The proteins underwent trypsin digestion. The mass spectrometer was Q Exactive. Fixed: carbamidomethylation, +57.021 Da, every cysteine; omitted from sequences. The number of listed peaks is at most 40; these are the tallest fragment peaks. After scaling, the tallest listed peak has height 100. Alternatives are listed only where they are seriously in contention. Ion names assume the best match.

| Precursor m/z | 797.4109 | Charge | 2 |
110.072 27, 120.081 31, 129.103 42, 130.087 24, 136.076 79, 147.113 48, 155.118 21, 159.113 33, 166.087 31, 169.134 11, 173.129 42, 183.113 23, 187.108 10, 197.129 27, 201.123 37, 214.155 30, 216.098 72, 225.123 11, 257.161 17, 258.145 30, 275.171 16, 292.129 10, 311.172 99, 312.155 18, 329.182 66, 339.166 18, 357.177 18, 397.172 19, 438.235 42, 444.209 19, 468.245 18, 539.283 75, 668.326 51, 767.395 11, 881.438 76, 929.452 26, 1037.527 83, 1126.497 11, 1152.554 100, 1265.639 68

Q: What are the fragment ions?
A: {"1152.554": "y10", "311.172": "b3-H2O", "1037.527": "y9", "136.076": "imm(Y)", "881.438": "y7", "539.283": "y4", "216.098": "internal SQ", "1265.639": "y11", "329.182": "b3", "668.326": "y5", "147.113": "y1", "173.129": "a2", "438.235": "y3", "129.103": "y1-H2O", "201.123": "b2", "258.145": "y2-NH3", "130.087": "y1-NH3", "183.113": "b2-H2O", "444.209": "internal SQLD", "357.177": "internal QLD", "312.155": "b3-NH3", "257.161": "y2-H2O", "275.171": "y2", "767.395": "y6", "292.129": "internal YQ"}

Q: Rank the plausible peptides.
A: LSQLDGVNVETYQK
Probability: 0.99
Alternative assignments: none

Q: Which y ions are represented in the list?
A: y1, y2, y3, y4, y5, y6, y7, y9, y10 and y11.

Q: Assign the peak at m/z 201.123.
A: m/z 201.123 is labelled b2, which refers to the first 2 residues (LS), charge 1+.

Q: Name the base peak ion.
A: m/z 1152.554 = y10; the last 10 residues (DGVNVETYQK), charge 1+.

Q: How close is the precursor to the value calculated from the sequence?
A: Since the calculated m/z is 797.4096, the error works out to +1.7 ppm.